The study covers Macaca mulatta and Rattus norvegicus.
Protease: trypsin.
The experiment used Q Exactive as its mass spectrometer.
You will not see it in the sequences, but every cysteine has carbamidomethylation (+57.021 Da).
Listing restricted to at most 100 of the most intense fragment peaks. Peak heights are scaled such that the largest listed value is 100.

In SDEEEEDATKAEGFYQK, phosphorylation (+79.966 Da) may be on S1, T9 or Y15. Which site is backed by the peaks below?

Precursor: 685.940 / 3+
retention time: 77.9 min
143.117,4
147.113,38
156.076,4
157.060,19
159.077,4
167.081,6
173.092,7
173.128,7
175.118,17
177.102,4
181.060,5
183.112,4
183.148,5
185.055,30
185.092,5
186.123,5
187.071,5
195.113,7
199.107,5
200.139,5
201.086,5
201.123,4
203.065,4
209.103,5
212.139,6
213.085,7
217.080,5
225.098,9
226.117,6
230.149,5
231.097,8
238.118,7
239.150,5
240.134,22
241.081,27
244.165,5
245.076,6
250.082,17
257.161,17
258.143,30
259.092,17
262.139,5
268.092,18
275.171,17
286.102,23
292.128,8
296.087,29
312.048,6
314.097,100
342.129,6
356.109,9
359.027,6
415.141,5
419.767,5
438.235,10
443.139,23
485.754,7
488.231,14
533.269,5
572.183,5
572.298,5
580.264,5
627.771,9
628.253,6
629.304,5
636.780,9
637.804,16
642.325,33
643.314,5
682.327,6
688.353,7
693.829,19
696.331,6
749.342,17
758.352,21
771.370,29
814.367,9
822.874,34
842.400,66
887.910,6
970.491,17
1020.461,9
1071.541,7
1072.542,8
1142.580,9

Putting the modification on S1 matches y12++ at 693.829, y13++ at 758.352 and y14++ at 822.874; putting it on T9 does not. The ions y5 at 642.325, y14++ at 822.874 and y7 at 842.400 fit S1 and not Y15. The modification resides on S1; written in full, S[Phospho]DEEEEDATKAEGFYQK.

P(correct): 99%
Peak annotations:
- 147.113: y1
- 159.077: int(DA-CO)
- 173.092: int(AT)
- 185.055: b2-H3PO4
- 187.071: int(DA)
- 200.139: int(KA)
- 201.086: int(AE)
- 212.139: int(TK-H2O)
- 217.080: int(DE-CO)
- 230.149: int(TK)
- 231.097: int(EE-CO)
- 241.081: int(EE-H2O)
- 245.076: int(DE)
- 257.161: y2-H2O
- 258.143: y2-NH3
- 259.092: int(EE)
- 275.171: y2
- 292.128: int(YQ)
- 314.097: b3-H3PO4
- 438.235: y3
- 443.139: b4-H3PO4
- 485.754: y8++
- 572.183: b5-H3PO4
- 629.304: y11++
- 642.325: y5
- 693.829: y12++
- 749.342: y13-H2O++
- 758.352: y13++
- 771.370: y6
- 814.367: y14-NH3++
- 822.874: y14++
- 842.400: y7
- 970.491: y8
- 1071.541: y9
- 1072.542: y9 isotope
- 1142.580: y10